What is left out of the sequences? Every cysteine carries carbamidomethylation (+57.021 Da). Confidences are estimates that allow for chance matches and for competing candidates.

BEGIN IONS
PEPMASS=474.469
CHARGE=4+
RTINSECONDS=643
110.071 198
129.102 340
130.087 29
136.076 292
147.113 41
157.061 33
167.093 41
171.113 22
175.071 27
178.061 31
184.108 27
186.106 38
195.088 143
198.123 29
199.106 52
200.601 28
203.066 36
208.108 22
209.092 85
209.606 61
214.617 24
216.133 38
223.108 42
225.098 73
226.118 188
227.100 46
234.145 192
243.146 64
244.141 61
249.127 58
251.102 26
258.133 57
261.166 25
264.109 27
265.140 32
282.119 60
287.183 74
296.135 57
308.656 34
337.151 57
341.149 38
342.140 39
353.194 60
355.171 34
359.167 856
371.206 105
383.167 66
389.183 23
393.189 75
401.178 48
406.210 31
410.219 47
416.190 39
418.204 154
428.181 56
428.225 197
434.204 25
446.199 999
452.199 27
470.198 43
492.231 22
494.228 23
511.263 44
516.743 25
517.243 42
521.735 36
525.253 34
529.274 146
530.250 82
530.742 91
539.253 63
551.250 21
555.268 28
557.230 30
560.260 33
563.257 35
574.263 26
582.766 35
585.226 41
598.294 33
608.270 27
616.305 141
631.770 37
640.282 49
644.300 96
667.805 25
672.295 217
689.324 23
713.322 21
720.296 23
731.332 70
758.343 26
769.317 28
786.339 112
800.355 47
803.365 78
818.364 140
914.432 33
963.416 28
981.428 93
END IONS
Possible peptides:
1. RSDSPENKYSDSTGHSK (very strong)
PTMs: none
Chemical formula: C76H119N25O32
Calculated monoisotopic mass: 1893.8453 Da
Explained intensity: 78%
Bonds covered: 14 of 16
Observed mass: 1893.847 Da
Ions assigned: b4 = 446.199, b3 = 359.167, y1-H2O = 129.102, Imm-Y = 136.076, b6 = 672.295, Imm-H = 110.071, y4 = 428.225, y2 = 234.145, a4 = 418.204, y5 = 529.274, int(GH) = 195.088, y6 = 616.305, y8 = 818.364, b7 = 786.339, y3 = 371.206, a6 = 644.300, y9 = 981.428, b9-NH3²⁺ = 530.742, b9-H2O²⁺ = 530.250, int(HS) = 225.098, y7 = 731.332, int(STGH) = 383.167, int(NK) = 243.146, b9²⁺ = 539.253, b2 = 244.141, int(GHS) = 282.119, y3-H2O = 353.194, int(TGH) = 296.135, int(SPEN) = 428.181, b11²⁺ = 640.282, y8-H2O = 800.355, y4-H2O = 410.219, y5-H2O = 511.263, int(YS-CO) = 223.108, int(GH-CO) = 167.093, y1 = 147.113, b3-NH3 = 342.140, y3²⁺ = 186.106, y2-H2O = 216.133, b11-NH3²⁺ = 631.770, int(SD) = 203.066, b10²⁺ = 582.766, y6²⁺ = 308.656, y6-H2O = 598.294, b8 = 914.432, y5²⁺ = 265.140, int(NKY) = 406.210, y1-NH3 = 130.087, y10²⁺ = 555.268, y9-H2O = 963.416, b7-NH3 = 769.317, int(GHS-H2O) = 264.109, int(SD-CO) = 175.071, a7 = 758.343, int(YS) = 251.102, y12-H2O²⁺ = 667.805, y4²⁺ = 214.617, int(KYSD) = 494.228, y15³⁺ = 551.250, y7-H2O = 713.322

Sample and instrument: Recorded for this sample: run type: standard. MS2 fragmentation method: HCD. The peptides are synthetic standards.